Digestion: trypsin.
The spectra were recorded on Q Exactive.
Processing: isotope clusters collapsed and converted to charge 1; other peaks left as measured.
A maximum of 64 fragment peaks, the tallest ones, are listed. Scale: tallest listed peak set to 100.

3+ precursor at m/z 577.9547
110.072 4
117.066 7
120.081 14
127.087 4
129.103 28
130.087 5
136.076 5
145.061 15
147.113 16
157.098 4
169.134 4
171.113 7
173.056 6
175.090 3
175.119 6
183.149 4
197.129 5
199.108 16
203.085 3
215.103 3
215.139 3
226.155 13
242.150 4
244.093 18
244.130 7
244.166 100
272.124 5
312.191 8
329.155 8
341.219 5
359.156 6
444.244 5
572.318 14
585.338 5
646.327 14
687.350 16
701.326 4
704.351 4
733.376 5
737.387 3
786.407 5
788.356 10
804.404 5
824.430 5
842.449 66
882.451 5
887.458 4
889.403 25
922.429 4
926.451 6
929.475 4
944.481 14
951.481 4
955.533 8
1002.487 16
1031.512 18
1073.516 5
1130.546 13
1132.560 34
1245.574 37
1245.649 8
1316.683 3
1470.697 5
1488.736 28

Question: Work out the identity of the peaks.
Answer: 147.113 is y1 | 244.166 is y2 | 572.318 is y5 | 786.407 is y7 | 887.458 is y8 | 944.481 is y9 | 1031.512 is y10 | 1132.560 is y11 | 1245.649 is y12 | 1316.683 is y13 | 1488.736 is y15 | 145.061 is b2 | 244.130 is b3 | 359.156 is b4 | 129.103 is y1-H2O | 130.087 is y1-NH3 | 226.155 is y2-H2O | 1470.697 is b16-H2O | 117.066 is a2 | 157.098 is internal GV | 173.056 is internal DG | 197.129 is internal LT-H2O | 215.103 is internal VD | 215.139 is internal LT | 242.150 is internal GAL | 244.093 is internal DGA | 272.124 is internal GVD | 329.155 is internal DGR

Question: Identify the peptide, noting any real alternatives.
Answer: {"SGVDGALTSGTVDGRDPK": "almost certain, 99%"}

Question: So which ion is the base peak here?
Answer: The peak at m/z 244.166 comes from y2, that is, the last 2 residues (PK), charge 1+.

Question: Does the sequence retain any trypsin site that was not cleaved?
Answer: 1 (after R15).